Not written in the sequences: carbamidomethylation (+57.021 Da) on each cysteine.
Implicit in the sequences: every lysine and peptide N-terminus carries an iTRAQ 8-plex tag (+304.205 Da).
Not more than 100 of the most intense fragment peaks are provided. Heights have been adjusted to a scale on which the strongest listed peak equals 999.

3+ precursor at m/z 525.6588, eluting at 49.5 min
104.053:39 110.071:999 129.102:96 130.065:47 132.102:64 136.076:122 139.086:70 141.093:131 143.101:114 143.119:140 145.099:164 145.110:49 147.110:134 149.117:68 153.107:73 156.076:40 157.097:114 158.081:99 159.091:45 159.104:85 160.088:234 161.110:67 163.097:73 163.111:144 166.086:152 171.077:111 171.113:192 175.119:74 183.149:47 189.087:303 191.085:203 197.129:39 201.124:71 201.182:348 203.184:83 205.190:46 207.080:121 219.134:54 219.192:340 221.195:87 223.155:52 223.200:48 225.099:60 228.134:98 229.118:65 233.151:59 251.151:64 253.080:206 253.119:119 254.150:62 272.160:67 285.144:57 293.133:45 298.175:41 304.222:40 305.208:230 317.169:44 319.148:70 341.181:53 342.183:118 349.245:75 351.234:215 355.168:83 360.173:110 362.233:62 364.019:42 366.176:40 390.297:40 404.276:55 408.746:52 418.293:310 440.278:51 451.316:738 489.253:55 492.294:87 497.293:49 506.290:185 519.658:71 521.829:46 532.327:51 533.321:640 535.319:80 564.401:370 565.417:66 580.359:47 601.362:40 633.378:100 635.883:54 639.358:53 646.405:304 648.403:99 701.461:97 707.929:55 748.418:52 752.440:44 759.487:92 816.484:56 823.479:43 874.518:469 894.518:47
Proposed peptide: LDILDHLK
Estimated confidence: 99%
Precursor error: -6.8 ppm; Matched intensity: 38%; Cleavages seen: 7 of 7; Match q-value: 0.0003; Order not fixed by the main ion series: none
Assignments: H immonium at 110.071, y3^2 at 351.234, LDH internal at 366.176, a1 at 390.297, y4^2 at 408.746, b1 at 418.293, y1 at 451.316, b6^2 at 506.290, precursor-H2O^3 at 519.658, y6^2 at 521.829, b2 at 533.321, y2 at 564.401, b3 at 646.405, y3 at 701.461, b4 at 759.487, y4 at 816.484, b5 at 874.518

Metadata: Sampled organism(s): Penaeus vannamei. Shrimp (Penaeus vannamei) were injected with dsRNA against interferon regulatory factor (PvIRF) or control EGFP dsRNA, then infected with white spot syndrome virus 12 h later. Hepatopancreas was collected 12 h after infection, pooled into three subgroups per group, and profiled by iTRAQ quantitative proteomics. Conditions of this sample: material: hepatopancreas; treatment: white spot syndrome virus infection; time: 12 h post infection. The sample was digested using trypsin. Instrument used: Q Exactive HF.